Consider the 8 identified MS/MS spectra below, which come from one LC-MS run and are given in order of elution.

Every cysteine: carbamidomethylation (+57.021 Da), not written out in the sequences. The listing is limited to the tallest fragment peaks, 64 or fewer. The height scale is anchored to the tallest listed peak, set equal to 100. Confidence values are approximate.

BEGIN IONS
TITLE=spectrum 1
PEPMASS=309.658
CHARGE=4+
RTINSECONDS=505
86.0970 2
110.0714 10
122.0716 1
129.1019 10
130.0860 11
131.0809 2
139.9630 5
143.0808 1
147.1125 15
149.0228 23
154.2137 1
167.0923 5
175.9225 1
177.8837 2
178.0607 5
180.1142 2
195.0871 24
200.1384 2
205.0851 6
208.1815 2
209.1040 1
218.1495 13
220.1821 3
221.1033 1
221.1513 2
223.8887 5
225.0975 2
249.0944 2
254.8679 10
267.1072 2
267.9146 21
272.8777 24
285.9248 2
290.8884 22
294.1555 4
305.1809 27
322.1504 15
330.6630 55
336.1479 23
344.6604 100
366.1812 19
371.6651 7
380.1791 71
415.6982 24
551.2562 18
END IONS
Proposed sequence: GHVQEHAATSAK
Probability: 99%
Other possibilities: nothing close
Modified residues: none
Molecular formula: C51H82N18O18
Share of listed intensity explained: 61%
Ion assignments: imm. H 110.0714, y1-H2O 129.1019, y1-NH3 130.0860, int(AA) 143.0808, y1 147.1125, a2 167.0923, b2 195.0871, y2-H2O 200.1384, int(HA) 209.1040, y2 218.1495, int(EH) 267.1072, b3 294.1555, y3 305.1809, b6-NH3++ 336.1479, b6++ 344.6604, b7-NH3++ 371.6651, b7++ 380.1791, b8++ 415.6982, b5 551.2562

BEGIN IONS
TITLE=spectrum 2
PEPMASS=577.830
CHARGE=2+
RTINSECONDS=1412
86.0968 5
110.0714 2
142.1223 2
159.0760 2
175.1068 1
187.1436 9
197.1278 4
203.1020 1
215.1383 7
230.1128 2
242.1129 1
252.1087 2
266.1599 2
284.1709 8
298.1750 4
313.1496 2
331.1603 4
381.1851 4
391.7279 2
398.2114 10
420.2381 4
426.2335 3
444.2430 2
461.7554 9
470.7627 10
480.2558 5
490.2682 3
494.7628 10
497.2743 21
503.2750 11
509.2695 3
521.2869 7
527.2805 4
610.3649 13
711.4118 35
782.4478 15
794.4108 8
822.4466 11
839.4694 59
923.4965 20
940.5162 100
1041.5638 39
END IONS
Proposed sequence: ITTGATIVNHK
Probability: 99%
Other possibilities: nothing close
Modified residues: none
Molecular formula: C50H87N15O16
Share of listed intensity explained: 87%
Ion assignments: imm. L/I 86.0968, imm. H 110.0714, int(TG) 159.0760, int(TT-CO) 175.1068, a2 187.1436, b2-H2O 197.1278, int(TT) 203.1020, b2 215.1383, int(TGA) 230.1128, int(NH) 252.1087, y2-H2O 266.1599, y2 284.1709, b3-H2O 298.1750, int(TTGA) 331.1603, y3-NH3 381.1851, y7++ 391.7279, y3 398.2114, y8++ 420.2381, b5-H2O 426.2335, b5 444.2430, y9-H2O++ 461.7554, y9++ 470.7627, y4-NH3 480.2558, y10++ 521.2869, b6-H2O 527.2805, y5 610.3649, y6 711.4118, y7 782.4478, y8-NH3 822.4466, y8 839.4694, y9-NH3 923.4965, y9 940.5162, y10 1041.5638

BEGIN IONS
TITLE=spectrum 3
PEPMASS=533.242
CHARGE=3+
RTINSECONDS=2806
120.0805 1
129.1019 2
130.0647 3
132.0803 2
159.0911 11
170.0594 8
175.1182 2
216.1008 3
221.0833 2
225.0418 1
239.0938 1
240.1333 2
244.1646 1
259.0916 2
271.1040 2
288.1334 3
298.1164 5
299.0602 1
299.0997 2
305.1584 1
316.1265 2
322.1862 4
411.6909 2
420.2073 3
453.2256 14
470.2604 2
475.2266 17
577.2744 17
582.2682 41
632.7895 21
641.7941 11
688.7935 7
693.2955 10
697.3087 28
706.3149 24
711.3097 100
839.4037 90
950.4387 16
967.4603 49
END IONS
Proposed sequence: WEEWQKEEMFR
Probability: 99%
Other possibilities: nothing close
Modified residues: none
Molecular formula: C73H100N18O21S
Share of listed intensity explained: 92%
Ion assignments: imm. F 120.0805, imm. W 159.0911, y1 175.1182, int(EE) 259.0916, a2 288.1334, b2-H2O 298.1164, y2-NH3 305.1584, b2 316.1265, y2 322.1862, y6-NH3++ 411.6909, y6++ 420.2073, y3 453.2256, y7-H2O++ 475.2266, y8++ 577.2744, y4 582.2682, y9-H2O++ 632.7895, y9++ 641.7941, y5-H2O 693.2955, y10-H2O++ 697.3087, y10++ 706.3149, y5 711.3097, y6 839.4037, y7-NH3 950.4387, y7 967.4603

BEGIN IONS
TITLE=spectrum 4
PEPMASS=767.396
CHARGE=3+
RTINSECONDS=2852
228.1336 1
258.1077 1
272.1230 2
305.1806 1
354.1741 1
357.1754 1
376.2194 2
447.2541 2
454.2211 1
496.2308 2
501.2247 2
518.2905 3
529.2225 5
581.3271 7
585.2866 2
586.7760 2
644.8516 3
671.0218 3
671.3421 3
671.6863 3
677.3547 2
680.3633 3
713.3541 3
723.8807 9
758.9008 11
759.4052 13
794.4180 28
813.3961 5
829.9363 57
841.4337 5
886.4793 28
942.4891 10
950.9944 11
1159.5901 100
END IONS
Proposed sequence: GDVQELAAASAKGDVQELAAASAK
Probability: 90%
Other possibilities: nothing close
Modified residues: none
Molecular formula: C96H162N28O37
Share of listed intensity explained: 84%
Ion assignments: int(VQ) 228.1336, int(QE) 258.1077, b3 272.1230, y3 305.1806, int(VQE) 357.1754, y4 376.2194, y5 447.2541, a5 501.2247, y6 518.2905, b5 529.2225, y16++ 758.9008, y16++ isotope 759.4052, y17++ 794.4180, y18++ 829.9363, y19++ 886.4793, y20-NH3++ 942.4891, y20++ 950.9944, y12 1159.5901

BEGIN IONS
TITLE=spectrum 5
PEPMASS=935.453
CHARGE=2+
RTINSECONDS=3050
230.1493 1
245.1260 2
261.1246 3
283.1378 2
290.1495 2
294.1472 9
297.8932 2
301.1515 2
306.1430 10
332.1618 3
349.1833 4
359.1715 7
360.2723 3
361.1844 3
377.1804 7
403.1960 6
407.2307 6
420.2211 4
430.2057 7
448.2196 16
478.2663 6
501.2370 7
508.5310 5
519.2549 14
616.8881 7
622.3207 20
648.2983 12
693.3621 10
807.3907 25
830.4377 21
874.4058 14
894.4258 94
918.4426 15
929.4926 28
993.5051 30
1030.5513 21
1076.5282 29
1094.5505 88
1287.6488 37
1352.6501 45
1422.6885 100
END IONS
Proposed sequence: SAFAAAEQTVSNAGSAIM[Oxidation]K
Probability: 99%
Other possibilities: nothing close
Modified residues: oxidation on M18
Molecular formula: C78H128N22O29S
Share of listed intensity explained: 83%
Ion assignments: y2-CH4SO 230.1493, int(IM[Oxidation]) 261.1246, int(VSN-H2O) 283.1378, int(AFA) 290.1495, y2 294.1472, int(VSN) 301.1515, b3 306.1430, int(AIM[Oxidation]) 332.1618, a4 349.1833, b4-H2O 359.1715, int(AFAA) 361.1844, b4 377.1804, y3 407.2307, a5 420.2211, b5-H2O 430.2057, b5 448.2196, y4 478.2663, b6-H2O 501.2370, b6 519.2549, y6 622.3207, b7 648.2983, y7 693.3621, y8 807.3907, y9-CH4SO 830.4377, y9 894.4258, y10 993.5051, y11-CH4SO 1030.5513, y11-H2O 1076.5282, y11 1094.5505, y13-CH4SO 1287.6488, y14 1422.6885

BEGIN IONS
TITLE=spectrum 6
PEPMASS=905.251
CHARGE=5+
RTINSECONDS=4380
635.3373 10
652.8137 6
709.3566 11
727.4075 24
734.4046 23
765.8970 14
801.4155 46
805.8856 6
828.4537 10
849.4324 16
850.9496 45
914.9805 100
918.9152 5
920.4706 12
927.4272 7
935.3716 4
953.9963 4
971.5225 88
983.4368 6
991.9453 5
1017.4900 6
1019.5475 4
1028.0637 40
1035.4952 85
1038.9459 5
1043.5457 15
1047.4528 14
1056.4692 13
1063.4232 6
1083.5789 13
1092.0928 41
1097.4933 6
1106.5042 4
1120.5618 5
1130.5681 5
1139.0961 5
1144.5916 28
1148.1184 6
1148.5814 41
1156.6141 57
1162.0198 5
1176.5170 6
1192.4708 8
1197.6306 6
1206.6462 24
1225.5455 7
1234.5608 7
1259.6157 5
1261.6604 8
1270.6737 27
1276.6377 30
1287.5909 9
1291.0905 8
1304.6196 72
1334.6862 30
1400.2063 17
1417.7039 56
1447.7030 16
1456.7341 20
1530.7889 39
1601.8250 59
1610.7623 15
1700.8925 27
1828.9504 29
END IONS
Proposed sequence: KYETLVDADLQGNYNEEEVEQLIQVALLCTQSTPTERPK
Probability: 99%
Other possibilities: nothing close
Modified residues: only the fixed ones
Molecular formula: C195H313N51O70S
Share of listed intensity explained: 90%
Ion assignments: b5 635.3373, y11++ 652.8137, y12++ 709.3566, y6 727.4075, b6 734.4046, y13++ 765.8970, y14++ 801.4155, b14++ 805.8856, y7 828.4537, b7 849.4324, y15++ 850.9496, y16++ 914.9805, b16-NH3++ 918.9152, b8 920.4706, b16++ 927.4272, y17++ 971.5225, b17-NH3++ 983.4368, b17++ 991.9453, b9-H2O 1017.4900, y18-NH3++ 1019.5475, y18++ 1028.0637, b9 1035.4952, y9 1043.5457, b18++ 1056.4692, y19-NH3++ 1083.5789, y19++ 1092.0928, b19-NH3++ 1097.4933, b10-H2O 1130.5681, y10 1144.5916, b10 1148.5814, y20++ 1156.6141, b20-NH3++ 1162.0198, y21-NH3++ 1197.6306, b21-H2O++ 1225.5455, b21++ 1234.5608, b11-NH3 1259.6157, y22-H2O++ 1261.6604, y22++ 1270.6737, b11 1276.6377, y11-NH3 1287.5909, b22++ 1291.0905, y11 1304.6196, y12 1417.7039, b13 1447.7030, y25++ 1456.7341, y13 1530.7889, y14 1601.8250, b14 1610.7623, y15 1700.8925, y16 1828.9504

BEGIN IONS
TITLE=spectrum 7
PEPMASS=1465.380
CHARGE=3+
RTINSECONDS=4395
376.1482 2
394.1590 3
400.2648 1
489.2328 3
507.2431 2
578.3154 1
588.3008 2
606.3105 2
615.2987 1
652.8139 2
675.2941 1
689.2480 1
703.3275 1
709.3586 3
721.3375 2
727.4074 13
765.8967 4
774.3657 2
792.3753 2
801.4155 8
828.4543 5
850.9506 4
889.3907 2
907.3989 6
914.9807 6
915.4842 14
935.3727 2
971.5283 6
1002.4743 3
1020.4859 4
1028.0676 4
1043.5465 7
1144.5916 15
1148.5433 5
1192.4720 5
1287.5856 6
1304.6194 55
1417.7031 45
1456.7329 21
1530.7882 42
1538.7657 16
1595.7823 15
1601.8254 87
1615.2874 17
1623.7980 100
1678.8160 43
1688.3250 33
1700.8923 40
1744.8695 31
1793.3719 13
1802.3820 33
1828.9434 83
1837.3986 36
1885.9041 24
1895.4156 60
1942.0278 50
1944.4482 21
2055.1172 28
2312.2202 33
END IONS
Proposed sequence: YETLVDADLQGNYNEEEVEQLIQVALLCTQSTPTERPK
Probability: 99%
Other possibilities: nothing close
Modified residues: only the fixed ones
Molecular formula: C189H301N49O69S
Share of listed intensity explained: 82%
Ion assignments: b3-H2O 376.1482, b3 394.1590, y3 400.2648, b4-H2O 489.2328, b4 507.2431, a5 578.3154, b5-H2O 588.3008, b5 606.3105, y11++ 652.8139, b6-H2O 703.3275, y12++ 709.3586, b6 721.3375, y6 727.4074, y13++ 765.8967, b7-H2O 774.3657, b7 792.3753, y14++ 801.4155, y7 828.4543, y15++ 850.9506, b8-H2O 889.3907, b8 907.3989, y16++ 914.9807, y8 915.4842, y17++ 971.5283, b9-H2O 1002.4743, b9 1020.4859, y18++ 1028.0676, y9 1043.5465, y10 1144.5916, b10 1148.5433, y11-NH3 1287.5856, y11 1304.6194, y12 1417.7031, y25++ 1456.7329, y13 1530.7882, y14 1601.8254, y28-NH3++ 1615.2874, y28++ 1623.7980, y29-H2O++ 1678.8160, y15 1700.8923, y31-NH3++ 1793.3719, y16 1828.9434, y32++ 1837.3986, y33-H2O++ 1885.9041, y17 1942.0278, y34++ 1944.4482, y18 2055.1172, y20 2312.2202

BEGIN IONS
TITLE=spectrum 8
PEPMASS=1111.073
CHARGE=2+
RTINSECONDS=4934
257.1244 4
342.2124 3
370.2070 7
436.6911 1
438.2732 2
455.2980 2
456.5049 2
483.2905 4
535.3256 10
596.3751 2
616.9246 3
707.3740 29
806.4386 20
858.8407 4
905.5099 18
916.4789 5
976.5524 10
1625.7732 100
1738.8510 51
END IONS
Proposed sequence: AANILLDEEFEAVVGDFGLAK
Probability: 90%
Other possibilities: nothing close
Modified residues: none
Molecular formula: C101H157N23O33
Share of listed intensity explained: 94%
Ion assignments: b3 257.1244, a4 342.2124, b4 370.2070, a5 455.2980, b5 483.2905, y5 535.3256, b6 596.3751, y7 707.3740, y8 806.4386, y9 905.5099, y10 976.5524, y15 1625.7732, y16 1738.8510

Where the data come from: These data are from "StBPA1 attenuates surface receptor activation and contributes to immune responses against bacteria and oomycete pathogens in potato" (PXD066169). This one is from Solanum tuberosum. Proteolysis: trypsin. Spectrometer: Q Exactive.